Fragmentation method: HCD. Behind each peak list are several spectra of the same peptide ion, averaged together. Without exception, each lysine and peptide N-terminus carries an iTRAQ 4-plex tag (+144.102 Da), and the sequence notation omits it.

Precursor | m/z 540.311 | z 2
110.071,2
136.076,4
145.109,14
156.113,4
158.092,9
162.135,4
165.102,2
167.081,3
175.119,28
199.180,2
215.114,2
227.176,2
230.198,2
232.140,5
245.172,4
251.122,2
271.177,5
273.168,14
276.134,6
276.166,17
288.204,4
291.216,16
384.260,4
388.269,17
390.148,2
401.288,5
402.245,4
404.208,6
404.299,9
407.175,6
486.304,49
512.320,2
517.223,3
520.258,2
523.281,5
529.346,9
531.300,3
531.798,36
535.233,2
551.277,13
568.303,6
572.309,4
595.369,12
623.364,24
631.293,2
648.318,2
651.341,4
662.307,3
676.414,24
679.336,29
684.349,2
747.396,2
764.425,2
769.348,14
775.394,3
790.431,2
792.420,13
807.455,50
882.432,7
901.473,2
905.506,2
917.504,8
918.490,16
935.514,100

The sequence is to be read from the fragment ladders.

The precursor's neutral mass is 1078.607 Da, given m/z 540.311 and charge 2+.

y series (read from the C-terminus; start 19.018, water plus a proton):
y1 175.119: +156.101 = R
y2 288.204: +113.085 = L/I
y3 401.288: +113.084 = L/I
y4 529.346: +128.058 = Q
y5 676.414: +147.068 = F
y6 807.455: +131.041 = M
Interval from the last y ion to the full peptide (MH+): 272.16 = Q with the terminal +144.10

b ions read from the N-terminal end; the starting point is a proton (1.007):
b1 273.168: +272.161 = Q with the terminal +144.10
b2 404.208: +131.040 = M
b3 551.277: +147.069 = F
b4 679.336: +128.059 = Q
b5 792.420: +113.084 = L/I
b6 905.506: +113.086 = L/I
What remains between the final b ion and the whole peptide (MH+, less water)? 156.10 = R

The peptide matched here is QMFQLLR; its mass is calculated as 1078.608 Da. Note that the steps do not separate L from I.

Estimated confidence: 99%
Ion assignments:
  145.109 tag ion
  158.092 y1-NH3
  175.119 y1
  199.180 internal LL-CO
  227.176 internal LL
  245.172 a1
  271.177 y2-NH3
  273.168 b1
  276.134 internal FQ
  288.204 y2
  384.260 y3-NH3
  401.288 y3
  404.208 b2
  407.175 internal MFQ
  512.320 y4-NH3
  520.258 internal MFQL
  523.281 a3
  529.346 y4
  531.798 p-NH3^2
  551.277 b3
  651.341 a4
  662.307 b4-NH3
  676.414 y5
  679.336 b4
  764.425 a5
  775.394 b5-NH3
  790.431 y6-NH3
  792.420 b5
  807.455 y6
  905.506 b6